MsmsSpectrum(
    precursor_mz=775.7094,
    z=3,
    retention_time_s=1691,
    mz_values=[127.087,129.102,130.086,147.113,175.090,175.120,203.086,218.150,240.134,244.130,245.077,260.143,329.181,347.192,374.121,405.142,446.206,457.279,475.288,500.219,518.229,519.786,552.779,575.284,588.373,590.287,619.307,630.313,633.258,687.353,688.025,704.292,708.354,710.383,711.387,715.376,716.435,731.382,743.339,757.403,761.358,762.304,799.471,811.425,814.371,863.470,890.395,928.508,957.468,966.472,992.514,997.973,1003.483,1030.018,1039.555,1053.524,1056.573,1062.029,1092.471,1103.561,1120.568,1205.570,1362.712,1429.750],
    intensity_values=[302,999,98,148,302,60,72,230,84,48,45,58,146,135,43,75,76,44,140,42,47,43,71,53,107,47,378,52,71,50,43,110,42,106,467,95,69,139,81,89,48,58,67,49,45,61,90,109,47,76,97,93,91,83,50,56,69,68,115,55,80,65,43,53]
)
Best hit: AMKDEEKMELQEM(ox)QLKEAK
Estimated probability: 0.50
Close rivals: AMKDEEKMEIQEM(ox)QLKEAK (0.50)
Leucine and isoleucine cannot be told apart here.
Observed mass: 2324.106 Da
Peak identities, taking the likeliest candidate: y1 147.113; y2 218.150; y3 347.192; y4 475.288; y5 588.373; y6 716.435; y7 863.470; y8 992.514; y9 1120.568; y11 1362.712; y13²⁺ 811.425; y16²⁺ 997.973; y17²⁺ 1062.029; y17³⁺ 708.354; b2 203.086; b4 446.206; b6 704.292; b9 1092.471; b10 1205.570; y1-H2O 129.102; y1-NH3 130.086; y3-H2O 329.181; y4-H2O 457.279; y7-CH4SO 799.471; y8-CH4SO 928.508; y9-CH4SO 1056.573; y9-NH3 1103.561; y17-CH4SO²⁺ 1030.018; y17-NH3²⁺ 1053.524; b7-H2O 814.371; a2 175.090; int DEE 374.121; int QEM(ox) 405.142; int EEKM 518.229

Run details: Organism(s): Homo sapiens. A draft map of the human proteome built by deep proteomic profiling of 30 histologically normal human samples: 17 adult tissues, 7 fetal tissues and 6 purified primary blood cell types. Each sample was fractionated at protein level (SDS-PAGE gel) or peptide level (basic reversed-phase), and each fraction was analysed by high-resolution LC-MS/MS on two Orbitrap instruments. Experimental condition: clinical group: histologically normal; time: fetal; material: ovary; extract: basic reversed-phase peptide fractionation; method: basic reversed-phase fractionation, LTQ Orbitrap Elite; fraction: 19. Protein cleavage by trypsin. Peptides were fragmented with HCD.